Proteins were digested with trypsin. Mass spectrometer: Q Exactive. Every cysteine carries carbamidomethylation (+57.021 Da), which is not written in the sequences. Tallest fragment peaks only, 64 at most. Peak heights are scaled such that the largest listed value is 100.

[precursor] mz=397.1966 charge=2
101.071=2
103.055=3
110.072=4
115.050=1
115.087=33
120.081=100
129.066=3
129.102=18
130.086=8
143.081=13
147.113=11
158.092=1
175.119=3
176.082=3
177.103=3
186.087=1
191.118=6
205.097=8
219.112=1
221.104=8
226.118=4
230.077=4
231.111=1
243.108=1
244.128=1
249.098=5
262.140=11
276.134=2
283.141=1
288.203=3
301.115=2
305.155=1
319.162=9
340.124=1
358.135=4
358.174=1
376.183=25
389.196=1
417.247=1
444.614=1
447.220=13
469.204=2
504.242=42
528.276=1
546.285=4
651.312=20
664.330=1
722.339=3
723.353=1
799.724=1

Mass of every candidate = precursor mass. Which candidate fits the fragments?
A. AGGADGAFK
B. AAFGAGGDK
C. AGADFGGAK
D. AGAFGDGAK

AAFGAGGDK, choice B. Series b and y, matched ions: 4 for A, 8 for B, 3 for C and 4 for D.

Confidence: 99%
Peak annotations: 101.071 -> internal-GA-CO, 115.050 -> internal-GG, 115.087 -> a2, 120.081 -> imm. F, 129.066 -> internal-GA, 129.102 -> y1-H2O, 130.086 -> y1-NH3, 143.081 -> b2, 147.113 -> y1, 177.103 -> internal-FG-CO, 186.087 -> internal-GAG, 191.118 -> internal-AF-CO, 205.097 -> internal-FG, 219.112 -> internal-AF, 230.077 -> internal-GGD, 243.108 -> internal-GAGG, 244.128 -> y2-H2O, 262.140 -> y2, 276.134 -> internal-AFG, 301.115 -> internal-AGGD, 319.162 -> y3, 358.174 -> y4-H2O, 376.183 -> y4, 447.220 -> y5, 504.242 -> y6, 651.312 -> y7